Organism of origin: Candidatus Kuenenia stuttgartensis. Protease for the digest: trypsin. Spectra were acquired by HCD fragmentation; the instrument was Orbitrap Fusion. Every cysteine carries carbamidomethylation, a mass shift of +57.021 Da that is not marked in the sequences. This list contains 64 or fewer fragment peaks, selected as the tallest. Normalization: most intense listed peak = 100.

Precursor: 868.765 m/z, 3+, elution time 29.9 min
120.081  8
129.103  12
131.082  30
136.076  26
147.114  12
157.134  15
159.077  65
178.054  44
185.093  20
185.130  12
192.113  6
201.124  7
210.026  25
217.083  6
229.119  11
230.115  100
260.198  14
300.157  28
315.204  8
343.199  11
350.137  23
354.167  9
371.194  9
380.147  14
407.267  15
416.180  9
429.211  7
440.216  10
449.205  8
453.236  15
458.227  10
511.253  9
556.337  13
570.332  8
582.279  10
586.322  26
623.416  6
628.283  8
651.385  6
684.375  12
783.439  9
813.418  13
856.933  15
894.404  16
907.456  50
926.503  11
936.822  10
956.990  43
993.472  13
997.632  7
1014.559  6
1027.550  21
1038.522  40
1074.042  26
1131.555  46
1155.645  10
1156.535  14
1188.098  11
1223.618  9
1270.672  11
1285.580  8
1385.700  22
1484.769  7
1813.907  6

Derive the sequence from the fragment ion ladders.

The precursor at m/z 868.765, charge 3+, has a neutral mass of 2603.273 Da.

Series: y; read from: C-terminus; start: water plus a proton (19.018):
y1 147.114: +128.096 = K
y2 260.198: +113.084 = L/I
y3 407.267: +147.069 = F
y4 570.332: +163.065 = Y
y5 684.375: +114.043 = N
y6 813.418: +129.043 = E
y7 926.503: +113.085 = L/I
y8 1027.550: +101.047 = T
y9 1155.645: +128.095 = K
y10 1270.672: +115.027 = D
y11 1385.700: +115.028 = D
y12 1484.769: +99.069 = V
y? 1813.907: +329.138 = a stretch of undetermined residues
From the last y ion to the whole peptide (MH+): 790.37 = a stretch of undetermined residues

Beginning at a proton (1.007), read the b ions from the N-terminus:
b2 159.077: +158.070 = a gap that may be A + S, or G + T (this step gives no order)
b3 230.115: +71.038 = A
b4 343.199: +113.084 = L/I
b5 458.227: +115.028 = D

Given the precursor mass, the b ion at 458.227 and the y ion at 1813.907 break bonds that are 333.15 apart: a gap that may be F + W (this step gives no order)

The steps fix <gap 158.070>ALD<gap 333.15><gap 329.138>VDDKTLENYFLK, where a mass stands for residues that they leave open. L = Leu or Ile.

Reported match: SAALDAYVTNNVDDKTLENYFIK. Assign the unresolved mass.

SA weighs 158.069, for the gap of 158.070.
AYV weighs 333.169, for the gap of 333.15.
TNN weighs 329.134, for the gap of 329.138.
Peptide mass: 2603.276 Da (calculated).

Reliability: secure
Assigned peaks:
* 147.114 = y1
* 260.198 = y2
* 407.267 = y3
* 570.332 = y4
* 684.375 = y5
* 813.418 = y6
* 926.503 = y7
* 1027.550 = y8
* 1155.645 = y9
* 1270.672 = y10
* 1385.700 = y11
* 1484.769 = y12
* 856.933 = y14^2
* 1813.907 = y15
* 907.456 = y15^2
* 956.990 = y16^2
* 1038.522 = y17^2
* 1074.042 = y18^2
* 1131.555 = y19^2
* 1188.098 = y20^2
* 1223.618 = y21^2
* 159.077 = b2
* 230.115 = b3
* 343.199 = b4
* 458.227 = b5
* 129.103 = y1-H2O
* 440.216 = b5-H2O
* 511.253 = b6-H2O
* 131.082 = a2
* 315.204 = a4
* 157.134 = internal-AL-CO
* 185.130 = internal-AL
* 201.124 = internal-VT
* 229.119 = internal-LD
* 300.157 = internal-ALD
* 350.137 = internal-DAY
* 371.194 = internal-AALD
* 429.211 = internal-VTNN
* 449.205 = internal-DAYV
* 120.081 = Imm-F
* 136.076 = Imm-Y